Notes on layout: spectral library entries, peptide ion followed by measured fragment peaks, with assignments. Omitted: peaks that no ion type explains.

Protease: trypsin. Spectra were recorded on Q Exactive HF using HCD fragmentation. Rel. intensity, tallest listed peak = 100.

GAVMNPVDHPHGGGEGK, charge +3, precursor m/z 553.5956
101.072 21 a2
104.053 32 imm(M)
110.072 23 imm(H)
129.066 18 b2
129.102 29 y1-H2O
130.087 13 y1-NH3
147.112 28 y1
169.133 22 int(PV-CO)
197.129 6 int(PV)
203.122 21 int(VM-CO)
204.135 26 y2
218.095 5 int(MN-CO)
228.134 66 b3
231.116 7 int(VM)
235.119 10 int(HP)
246.091 19 int(MN)
253.092 8 int(DH)
312.155 17 int(PVD)
315.168 5 y3-H2O
369.678 6 y8 2+
449.214 10 int(PVDH)
495.718 6 y10 2+
504.241 20 y6
545.257 9 y11 2+
584.778 17 y12-H2O 2+
593.783 100 y12 2+
641.302 12 y7
642.291 15 y13-NH3 2+
650.804 18 y13 2+
716.322 14 y14 2+
720.345 8 y8-H2O
738.349 49 y8
875.407 13 y9
990.434 27 y10
1186.562 14 y12
Match probability: 99%

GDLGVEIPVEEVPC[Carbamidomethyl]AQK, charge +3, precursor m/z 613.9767
101.071 11 imm(Q)
102.055 22 imm(E)
129.102 28 y1-H2O
130.087 12 y1-NH3
147.113 34 y1
173.055 9 b2
257.160 9 y2-H2O
258.144 25 a3
275.171 22 y2
286.140 26 b3
302.149 24 y5 2+
326.170 12 int(PVE)
329.127 12 int(PC[Carbamidomethyl]A)
343.161 8 b4
346.207 14 y3
399.224 8 int(LGVE)
414.233 7 a5
442.228 10 b5
455.212 17 int(PVEE)
457.185 11 int(PC[Carbamidomethyl]AQ)
506.238 9 y4
571.270 10 b6
578.785 12 y10 2+
603.291 100 y5
684.355 12 b7
702.358 9 y6
831.401 9 y7
960.443 20 y8
1156.569 14 y10
Match probability: 99%

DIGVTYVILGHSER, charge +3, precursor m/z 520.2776
110.072 3 imm(H)
129.102 13 int(GV-CO)
136.076 10 imm(Y)
157.097 6 int(GV)
175.119 7 y1
185.165 3 int(VI-CO)
195.087 2 int(GH)
201.123 100 a2
213.160 2 int(VI)
229.118 14 b2
235.144 5 int(YV-CO)
237.123 16 int(TY-CO)
258.145 9 a3
263.139 4 int(YV)
264.629 1 y4 2+
265.118 13 int(TY)
286.139 10 b3
346.176 1 int(VTY-H2O)
349.683 4 y6 2+
364.186 7 int(VTY)
391.194 3 y3
406.225 2 y7 2+
421.207 2 int(GVTY)
455.759 2 y8 2+
477.270 1 int(TYVI)
528.255 3 y4
537.292 1 y9 2+
568.251 2 y5-NH3
585.274 24 y5
587.815 3 y10 2+
665.854 2 y12 2+
698.357 19 y6
811.441 25 y7
910.509 12 y8
1073.570 4 y9
1174.618 3 y10
Match probability: 99%